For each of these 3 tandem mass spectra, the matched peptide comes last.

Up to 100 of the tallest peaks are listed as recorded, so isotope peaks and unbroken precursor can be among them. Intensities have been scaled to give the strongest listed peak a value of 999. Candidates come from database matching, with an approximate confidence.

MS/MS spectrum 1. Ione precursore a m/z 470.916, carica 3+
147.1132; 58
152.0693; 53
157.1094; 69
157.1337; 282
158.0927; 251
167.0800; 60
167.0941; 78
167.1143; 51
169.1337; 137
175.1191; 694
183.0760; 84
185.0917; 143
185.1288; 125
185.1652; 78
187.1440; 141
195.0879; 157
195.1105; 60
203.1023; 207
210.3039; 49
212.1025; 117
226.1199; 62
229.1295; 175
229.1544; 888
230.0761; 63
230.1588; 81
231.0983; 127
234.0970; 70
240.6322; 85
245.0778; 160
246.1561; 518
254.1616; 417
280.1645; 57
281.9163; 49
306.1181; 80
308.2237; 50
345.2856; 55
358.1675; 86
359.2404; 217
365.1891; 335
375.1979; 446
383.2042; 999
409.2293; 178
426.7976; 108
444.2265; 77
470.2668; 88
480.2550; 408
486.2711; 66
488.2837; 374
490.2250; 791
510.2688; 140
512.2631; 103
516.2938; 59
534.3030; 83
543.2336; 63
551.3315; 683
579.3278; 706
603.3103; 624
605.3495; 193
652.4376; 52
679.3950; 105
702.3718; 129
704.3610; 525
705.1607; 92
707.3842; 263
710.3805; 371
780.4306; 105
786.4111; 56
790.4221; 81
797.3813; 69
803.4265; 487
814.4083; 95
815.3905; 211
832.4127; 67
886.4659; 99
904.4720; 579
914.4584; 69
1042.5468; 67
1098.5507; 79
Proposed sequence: RPEPVQTLDEAR
Match confidence: 0.99
Also possible: none
Modifications: none | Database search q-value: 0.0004 | Stretches of unproven order: R1-P2
Peak identities:
157.1094,y1-H2O
158.0927,y1-NH3
175.1191,y1
229.1295,y2-NH3
240.6322,b4++
245.0778,internal DE
246.1561,y2
254.1616,b2
375.1979,y3
383.2042,b3
480.2550,b4
490.2250,y4
551.3315,a5
579.3278,b5
603.3103,y5
704.3610,y6
707.3842,b6
790.4221,b7-H2O
814.4083,y7-H2O
815.3905,y7-NH3
832.4127,y7
914.4584,y8-NH3

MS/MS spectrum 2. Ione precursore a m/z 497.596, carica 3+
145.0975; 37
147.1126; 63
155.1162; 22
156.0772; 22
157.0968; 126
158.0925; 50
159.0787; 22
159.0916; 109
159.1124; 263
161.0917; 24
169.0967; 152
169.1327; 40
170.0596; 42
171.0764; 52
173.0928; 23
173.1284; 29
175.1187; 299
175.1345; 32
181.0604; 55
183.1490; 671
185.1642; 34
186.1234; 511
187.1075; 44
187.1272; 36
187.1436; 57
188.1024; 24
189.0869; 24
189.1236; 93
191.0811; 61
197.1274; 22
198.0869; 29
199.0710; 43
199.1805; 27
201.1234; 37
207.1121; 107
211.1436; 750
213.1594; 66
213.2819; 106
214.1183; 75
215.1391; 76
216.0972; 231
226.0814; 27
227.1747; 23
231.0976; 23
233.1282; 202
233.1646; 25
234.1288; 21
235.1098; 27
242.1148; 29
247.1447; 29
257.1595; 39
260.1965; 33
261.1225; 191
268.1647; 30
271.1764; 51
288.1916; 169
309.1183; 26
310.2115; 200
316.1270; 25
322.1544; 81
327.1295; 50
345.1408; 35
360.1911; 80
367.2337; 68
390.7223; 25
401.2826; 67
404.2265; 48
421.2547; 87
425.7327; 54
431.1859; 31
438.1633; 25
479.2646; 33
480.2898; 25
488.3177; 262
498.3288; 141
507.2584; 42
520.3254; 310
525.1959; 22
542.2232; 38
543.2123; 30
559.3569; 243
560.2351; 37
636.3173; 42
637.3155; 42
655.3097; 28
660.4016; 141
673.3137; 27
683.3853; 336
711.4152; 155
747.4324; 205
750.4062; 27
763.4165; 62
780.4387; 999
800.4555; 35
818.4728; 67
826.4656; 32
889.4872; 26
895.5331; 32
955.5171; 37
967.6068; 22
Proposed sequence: SQNTELASTASLLR
Match confidence: 0.99
Also possible: none
Modifications: none | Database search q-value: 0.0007 | Stretches of unproven order: S1-Q2, N3-T4
Peak identities:
158.0925,y1-NH3
175.1187,y1
188.1024,a2
198.0869,b2-H2O
199.0710,b2-NH3
216.0972,b2
271.1764,y2-NH3
327.1295,internal NTE-H2O
345.1408,internal NTE
401.2826,y3
431.1859,b4
488.3177,y4
542.2232,b5-H2O
559.3569,y5
560.2351,b5
655.3097,b6-H2O
660.4016,y6
673.3137,b6
747.4324,y7
800.4555,y8-H2O
818.4728,y8

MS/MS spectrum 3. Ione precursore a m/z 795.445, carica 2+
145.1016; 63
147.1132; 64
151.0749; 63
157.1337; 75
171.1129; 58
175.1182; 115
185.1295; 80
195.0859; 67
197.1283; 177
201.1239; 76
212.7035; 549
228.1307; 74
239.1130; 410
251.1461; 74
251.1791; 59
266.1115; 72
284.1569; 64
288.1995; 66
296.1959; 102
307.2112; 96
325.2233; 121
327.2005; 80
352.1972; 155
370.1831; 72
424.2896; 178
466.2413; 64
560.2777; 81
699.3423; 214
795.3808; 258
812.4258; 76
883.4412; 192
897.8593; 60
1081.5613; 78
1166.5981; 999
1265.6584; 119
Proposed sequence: KPVVPSVPMASPAPGR
Match confidence: 0.90
Also possible: none
Modifications: none | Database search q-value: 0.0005 | Stretches of unproven order: K1-V3, P5-V7, P8-G15
Peak identities:
175.1182,y1
284.1569,internal VPS
296.1959,internal PVV
307.2112,b3-H2O
325.2233,b3
424.2896,b4
883.4412,y9
1166.5981,y12
1265.6584,y13

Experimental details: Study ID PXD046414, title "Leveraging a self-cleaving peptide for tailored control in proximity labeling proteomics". Derived from Homo sapiens. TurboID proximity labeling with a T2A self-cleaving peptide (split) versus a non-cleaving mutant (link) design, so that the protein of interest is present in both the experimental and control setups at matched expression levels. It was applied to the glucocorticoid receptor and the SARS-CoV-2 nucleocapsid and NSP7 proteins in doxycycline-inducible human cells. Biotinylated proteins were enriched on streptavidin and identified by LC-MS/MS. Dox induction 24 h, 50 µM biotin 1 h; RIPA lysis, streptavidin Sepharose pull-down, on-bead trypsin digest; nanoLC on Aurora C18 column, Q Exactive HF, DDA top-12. Peptides were produced with trypsin as the protease. Instrument of acquisition: Q Exactive HF. These are deconvoluted peaks, so an ion of higher charge, the precursor included, can appear at its 1+ m/z.